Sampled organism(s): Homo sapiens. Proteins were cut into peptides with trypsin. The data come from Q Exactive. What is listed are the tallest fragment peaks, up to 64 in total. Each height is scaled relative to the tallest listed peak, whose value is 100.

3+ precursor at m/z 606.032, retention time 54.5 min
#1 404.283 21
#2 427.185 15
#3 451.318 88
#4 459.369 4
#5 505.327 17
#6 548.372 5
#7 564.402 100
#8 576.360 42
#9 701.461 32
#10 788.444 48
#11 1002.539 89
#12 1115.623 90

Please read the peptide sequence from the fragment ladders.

The 3+ precursor ion, m/z 606.032, has neutral mass 1815.074 Da.

Beginning at water plus a proton (19.018), read the y ions from the C-terminus:
y1 451.318: +432.300 = K(+304.21)
y2 564.402: +113.084 = L/I
y3 701.461: +137.059 = H
Delta (MH+ - last y): 1114.62 = residues not identified by this step

Start at 1.007 (a proton) and follow the b series from the N-terminus:
b1 404.283: +403.276 = V with the terminal +304.21
b2 505.327: +101.044 = T
b3 576.360: +71.033 = A
b5 788.444: +212.084 = perhaps D + P (order unknown)
b7 1002.539: +214.095 = perhaps D + V (order unknown)
b8 1115.623: +113.084 = L/I
Beyond the last b ion, up to the whole peptide (MH+, less water): 682.45 = residues not identified by this step

What the steps support is [TMTpro]-VTA<gap 212.084><gap 214.095>LHLK[TMTpro]; they leave the rest open. Each L may be isoleucine.

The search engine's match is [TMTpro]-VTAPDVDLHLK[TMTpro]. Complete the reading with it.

PD weighs 212.080, for the gap of 212.084.
VD weighs 214.095, for the gap of 214.095.
Peptide mass: 1815.075 Da (calculated).

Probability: 99%
Fragment matches: 451.32 -> y1, 564.40 -> y2, 701.46 -> y3, 404.28 -> b1, 505.33 -> b2, 576.36 -> b3, 788.44 -> b5, 1002.54 -> b7, 1115.62 -> b8, 548.37 -> a3